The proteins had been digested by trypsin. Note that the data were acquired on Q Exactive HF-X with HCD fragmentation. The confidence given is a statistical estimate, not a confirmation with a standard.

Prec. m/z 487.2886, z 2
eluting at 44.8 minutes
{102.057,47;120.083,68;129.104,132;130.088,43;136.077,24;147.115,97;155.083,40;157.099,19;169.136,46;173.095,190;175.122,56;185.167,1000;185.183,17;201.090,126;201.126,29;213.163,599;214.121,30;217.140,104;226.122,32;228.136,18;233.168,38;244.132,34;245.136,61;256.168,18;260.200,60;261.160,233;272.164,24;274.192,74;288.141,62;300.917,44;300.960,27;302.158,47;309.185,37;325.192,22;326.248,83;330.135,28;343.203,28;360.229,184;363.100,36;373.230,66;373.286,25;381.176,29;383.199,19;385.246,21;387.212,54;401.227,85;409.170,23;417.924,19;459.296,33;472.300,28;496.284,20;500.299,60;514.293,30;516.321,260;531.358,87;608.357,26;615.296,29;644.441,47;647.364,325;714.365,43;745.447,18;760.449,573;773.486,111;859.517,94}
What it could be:
* AEEISALIK [90%]
Molecular formula: C43H76N10O15 | Precursor error: +13.8 ppm | Intensity explained: 17% | Cleavages seen: 6 of 8 | Observed mass: 972.563 Da | Stretches of unproven order: A1-E2, S5-A6
Identified fragments:
102.06 E immonium
129.10 y1-H2O
130.09 y1-NH3
147.12 y1
173.10 a2
201.09 b2
260.20 y2
330.14 b3
373.29 y3
531.36 y5
644.44 y6
773.49 y7
Likely also present: IVIMGVVNK (2+), giving b2 213.16, y2 261.16, b3 326.25, y3 360.23, y4 459.30, y5 516.32, y6 647.36, y7 760.45, y8 859.52